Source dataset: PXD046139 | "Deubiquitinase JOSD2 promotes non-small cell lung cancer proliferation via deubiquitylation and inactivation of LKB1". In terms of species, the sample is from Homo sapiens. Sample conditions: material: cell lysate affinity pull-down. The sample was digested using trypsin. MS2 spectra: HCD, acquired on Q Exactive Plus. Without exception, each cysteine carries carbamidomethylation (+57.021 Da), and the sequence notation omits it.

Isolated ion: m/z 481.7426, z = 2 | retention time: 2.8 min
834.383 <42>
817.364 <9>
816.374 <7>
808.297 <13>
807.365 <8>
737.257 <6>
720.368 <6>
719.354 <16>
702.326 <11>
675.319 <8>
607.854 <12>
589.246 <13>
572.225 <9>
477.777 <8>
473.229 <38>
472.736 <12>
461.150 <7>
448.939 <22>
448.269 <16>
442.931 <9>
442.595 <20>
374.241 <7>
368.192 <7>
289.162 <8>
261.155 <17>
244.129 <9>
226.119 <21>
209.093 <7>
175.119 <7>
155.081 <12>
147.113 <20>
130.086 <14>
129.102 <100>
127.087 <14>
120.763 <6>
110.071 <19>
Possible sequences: {"KDTEDINK": 0.99}
Modifications: none
Error: -1.0 ppm
Cleavages seen: 5 of 7
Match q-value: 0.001
Protein match: Nucleolar complex protein 3 homolog (NOC3L, Q8WTT2)
Protein positions: 436-443
Organism: Homo sapiens
Order not fixed by the main ion series: T3-D5
Annotation:
y1-H2O 129.102
y1-NH3 130.086
y1 147.113
b2-H2O 226.119
b2 244.129
y2 261.155
y3 374.241
int. DTED 461.150
p-H2O++ 472.736
p-NH3++ 473.229
b5-NH3 572.225
b5 589.246
b6 702.326
y6 719.354
b7 816.374
y7-NH3 817.364
y7 834.383